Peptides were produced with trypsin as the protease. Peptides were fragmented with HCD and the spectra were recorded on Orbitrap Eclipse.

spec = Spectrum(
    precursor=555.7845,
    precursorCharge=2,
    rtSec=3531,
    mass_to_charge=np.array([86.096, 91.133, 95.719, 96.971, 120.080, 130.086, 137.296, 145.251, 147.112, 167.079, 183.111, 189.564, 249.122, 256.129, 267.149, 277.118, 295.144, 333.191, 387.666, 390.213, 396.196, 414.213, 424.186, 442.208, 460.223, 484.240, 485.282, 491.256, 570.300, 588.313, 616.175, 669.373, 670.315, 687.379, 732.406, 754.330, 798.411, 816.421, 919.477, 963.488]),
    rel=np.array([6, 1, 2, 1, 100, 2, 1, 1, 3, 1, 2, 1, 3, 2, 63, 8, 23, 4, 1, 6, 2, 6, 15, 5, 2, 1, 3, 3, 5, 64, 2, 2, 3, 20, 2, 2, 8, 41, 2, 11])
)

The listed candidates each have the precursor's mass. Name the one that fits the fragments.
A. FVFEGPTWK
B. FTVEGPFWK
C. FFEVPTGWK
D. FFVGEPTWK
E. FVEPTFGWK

C

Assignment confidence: 0.99
Peak assignments: 120.08 (imm(F)), 588.31 (y5), 267.15 (a2), 816.42 (y7), 295.14 (b2), 687.38 (y6), 424.19 (b3), 963.49 (y8), 277.12 (internal-FE), 798.41 (y7-18), 390.21 (y3), 442.21 (internal-PTGW), 570.30 (y5-18), 333.19 (y2), 147.11 (y1), 491.26 (y4), 249.12 (internal-FE-28), 256.13 (internal-PTG), 669.37 (y6-18), 130.09 (y1-17)